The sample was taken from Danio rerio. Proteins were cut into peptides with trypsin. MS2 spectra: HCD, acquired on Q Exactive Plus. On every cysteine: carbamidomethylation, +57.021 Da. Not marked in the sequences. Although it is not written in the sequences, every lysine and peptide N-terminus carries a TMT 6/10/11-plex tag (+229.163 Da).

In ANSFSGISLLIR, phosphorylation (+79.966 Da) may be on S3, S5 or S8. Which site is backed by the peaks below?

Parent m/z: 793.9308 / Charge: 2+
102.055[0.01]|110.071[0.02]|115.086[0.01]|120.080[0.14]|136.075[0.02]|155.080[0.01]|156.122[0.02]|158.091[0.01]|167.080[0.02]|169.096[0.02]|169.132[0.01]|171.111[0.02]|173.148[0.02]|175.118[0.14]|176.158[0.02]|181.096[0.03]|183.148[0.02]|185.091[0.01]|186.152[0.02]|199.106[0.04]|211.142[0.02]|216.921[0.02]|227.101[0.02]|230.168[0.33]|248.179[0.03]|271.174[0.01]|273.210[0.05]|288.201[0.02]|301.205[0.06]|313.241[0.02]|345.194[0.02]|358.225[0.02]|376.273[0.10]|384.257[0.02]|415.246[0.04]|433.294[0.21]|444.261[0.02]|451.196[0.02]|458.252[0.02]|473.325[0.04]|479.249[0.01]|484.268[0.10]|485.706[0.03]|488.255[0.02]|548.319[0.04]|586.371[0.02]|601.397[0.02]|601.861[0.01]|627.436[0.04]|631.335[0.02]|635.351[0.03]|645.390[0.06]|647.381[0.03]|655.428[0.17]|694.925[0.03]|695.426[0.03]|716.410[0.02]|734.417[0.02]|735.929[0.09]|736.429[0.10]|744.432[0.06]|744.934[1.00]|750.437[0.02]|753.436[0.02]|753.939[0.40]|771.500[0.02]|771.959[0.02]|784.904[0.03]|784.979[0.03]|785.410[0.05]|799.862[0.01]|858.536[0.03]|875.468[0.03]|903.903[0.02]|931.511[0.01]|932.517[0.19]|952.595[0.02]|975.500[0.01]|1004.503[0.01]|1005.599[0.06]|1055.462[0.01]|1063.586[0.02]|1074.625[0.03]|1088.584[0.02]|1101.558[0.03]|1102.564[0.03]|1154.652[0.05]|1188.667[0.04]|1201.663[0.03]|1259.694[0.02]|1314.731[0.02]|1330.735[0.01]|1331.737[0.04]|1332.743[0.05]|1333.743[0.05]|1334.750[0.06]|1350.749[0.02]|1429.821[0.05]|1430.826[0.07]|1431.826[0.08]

Compatible with y8 at 858.536 and y9 at 1005.599: S3. Not compatible: S5. The modification must be on S3, not on S8, to fit y7 at 771.500, y8 at 858.536 and y9 at 1005.599. Modified at S3: ANS(+79.97)FSGISLLIR.

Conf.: firm, 99%
What each peak is:
* 744.934 = precursor-H3PO4²⁺
* 230.168 = intact tag
* 120.080 = Imm-F
* 175.118 = y1
* 484.268 = b3-H3PO4
* 1005.599 = y9
* 301.205 = b1
* 785.410 = precursor-NH3²⁺
* 273.210 = a1
* 415.246 = b2
* 1188.667 = y11-H3PO4
* 858.536 = y8
* 1201.663 = b10-H3PO4
* 1074.625 = y10-H3PO4
* 771.500 = y7
* 1088.584 = b9-H3PO4
* 601.397 = y5
* 631.335 = b4-H3PO4
* 288.201 = y2
* 384.257 = y3-NH3
* 271.174 = y2-NH3
* 1055.462 = b8-H2O
* 158.091 = y1-NH3
* 975.500 = b8-H3PO4